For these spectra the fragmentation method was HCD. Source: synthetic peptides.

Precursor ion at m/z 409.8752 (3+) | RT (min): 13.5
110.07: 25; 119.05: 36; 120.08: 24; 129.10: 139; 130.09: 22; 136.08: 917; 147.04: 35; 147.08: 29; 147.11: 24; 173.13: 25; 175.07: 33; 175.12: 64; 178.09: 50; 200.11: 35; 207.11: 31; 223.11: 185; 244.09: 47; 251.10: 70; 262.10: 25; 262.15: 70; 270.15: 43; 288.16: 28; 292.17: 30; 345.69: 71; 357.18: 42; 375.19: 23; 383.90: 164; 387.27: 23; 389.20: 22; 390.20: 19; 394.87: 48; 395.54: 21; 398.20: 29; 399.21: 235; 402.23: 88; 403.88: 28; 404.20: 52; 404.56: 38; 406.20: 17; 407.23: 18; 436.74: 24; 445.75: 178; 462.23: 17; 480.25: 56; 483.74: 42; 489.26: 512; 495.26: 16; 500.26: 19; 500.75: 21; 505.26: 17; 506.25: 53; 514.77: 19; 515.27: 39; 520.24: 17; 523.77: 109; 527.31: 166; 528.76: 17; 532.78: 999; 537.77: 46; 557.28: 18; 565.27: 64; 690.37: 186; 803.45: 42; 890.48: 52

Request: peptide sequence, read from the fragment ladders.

Precursor at m/z 409.8752 and 3+, hence neutral mass 1226.604 Da.

y ions in order from the C-terminus, measured from water plus a proton (19.018):
y1 175.12: +156.10 = R
y2 262.15: +87.03 = S
y3 399.21: +137.06 = H
y4 527.31: +128.10 = K
y5 690.37: +163.06 = Y
y6 803.45: +113.08 = L/I
y7 890.48: +87.03 = S
MH+ exceeds the last y ion by 337.13, corresponding to a gap, not read here

The steps fix <gap 337.13>SLYKHSR, where a mass stands for residues that they leave open. Any L could be I.

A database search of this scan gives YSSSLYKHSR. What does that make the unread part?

337.13: YSS, 337.127 by calculation
The peptide's calculated mass is 1226.604 Da.

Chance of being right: 0.99
Interpreted peaks:
175.12 y1
262.15 y2
399.21 y3
200.11 y3^2
527.31 y4
690.37 y5
345.69 y5^2
803.45 y6
402.23 y6^2
890.48 y7
445.75 y7^2
489.26 y8^2
532.78 y9^2
251.10 b2
483.74 b8^2
436.74 y7-H2O^2
480.25 y8-H2O^2
523.77 y9-H2O^2
520.24 b5-H2O
406.20 b7-H2O^2
223.11 a2
403.88 precursor-H2O^3
404.20 precursor-NH3^3
147.08 internal SS-CO
175.07 internal SS
244.09 internal SSS-H2O
262.10 internal SSS
270.15 internal SSL-H2O
288.16 internal SSL
292.17 internal YK
375.19 internal SSSL
110.07 immonium H
136.08 immonium Y